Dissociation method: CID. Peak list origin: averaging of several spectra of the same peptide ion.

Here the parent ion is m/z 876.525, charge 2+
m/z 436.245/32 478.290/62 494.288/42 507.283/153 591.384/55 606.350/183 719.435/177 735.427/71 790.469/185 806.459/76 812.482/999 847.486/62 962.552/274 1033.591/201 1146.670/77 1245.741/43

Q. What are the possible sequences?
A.
1. GAPPLAVLAGVAAAVAIYK (confidence 99%)

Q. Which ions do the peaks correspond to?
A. 436.25 -> b5; 478.29 -> PPLAV internal; 494.29 -> y4; 507.28 -> b6; 591.38 -> PPLAVL internal; 606.35 -> b7; 719.44 -> b8; 735.43 -> y7; 790.47 -> b9; 806.46 -> y8; 812.48 -> y17++; 847.49 -> b10; 962.55 -> y10; 1033.59 -> y11; 1146.67 -> y12; 1245.74 -> y13

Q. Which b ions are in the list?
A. b5, b6, b7, b8, b9 and b10.

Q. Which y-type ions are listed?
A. y4, y7, y8, y10, y11, y12, y13 and y17.